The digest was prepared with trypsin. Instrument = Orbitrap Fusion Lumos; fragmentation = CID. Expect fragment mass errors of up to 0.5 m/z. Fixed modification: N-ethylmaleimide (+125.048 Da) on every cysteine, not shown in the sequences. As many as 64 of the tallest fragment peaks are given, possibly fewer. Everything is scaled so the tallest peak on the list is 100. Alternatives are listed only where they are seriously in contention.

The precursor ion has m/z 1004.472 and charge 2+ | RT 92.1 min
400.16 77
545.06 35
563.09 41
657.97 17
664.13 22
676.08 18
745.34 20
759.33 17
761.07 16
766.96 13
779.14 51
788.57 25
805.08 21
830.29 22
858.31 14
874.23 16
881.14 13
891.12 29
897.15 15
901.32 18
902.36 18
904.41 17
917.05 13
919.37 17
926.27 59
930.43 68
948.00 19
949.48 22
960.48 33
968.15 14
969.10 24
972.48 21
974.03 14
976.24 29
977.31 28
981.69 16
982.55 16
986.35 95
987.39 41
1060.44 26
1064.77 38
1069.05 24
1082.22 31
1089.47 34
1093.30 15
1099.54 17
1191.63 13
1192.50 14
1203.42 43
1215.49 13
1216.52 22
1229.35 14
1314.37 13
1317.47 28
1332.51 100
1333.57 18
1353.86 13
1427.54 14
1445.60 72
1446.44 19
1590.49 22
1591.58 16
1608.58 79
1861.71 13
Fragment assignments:
* 400.16 = y4+
* 664.13 = y6+ +TY
* 779.14 = y7+ +D
* 926.27 = y8+ +F
* 1089.47 = y9+ +Y
* 1203.42 = y10+ +N
* 1332.51 = y11+ +E
* 1445.60 = y12+ +I
* 1608.58 = y13+ +Y
* 904.41 = y15++ +AQ
* 676.08 = b6+
* 919.37 = b8+ +EN
* 1082.22 = b9+ +Y
* 1229.35 = b10+ +F
* 1861.71 = b16+
* 901.32 = b8-H2O+
* 1590.49 = b13-H2O+
* 545.06 = b5-H2O+ or y9++
* 563.09 = b5+ or y5+
* 805.08 = y13++ or b7+
* 1427.54 = y12-H2O+ or b12-H2O+
* 1333.57 = y11+ M+1
* 1446.44 = y12+ M+1
* 1591.58 = b13-H2O+ M+1
What it could be:
- EAAQYIENYFDTYPGVK 99%
Theoretical neutral mass: 2006.9262 Da; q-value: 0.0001; Measured neutral mass: 2006.929 Da; Order not fixed by the main ion series: E1-A2, A3-Q4, T12-Y13, P14-V16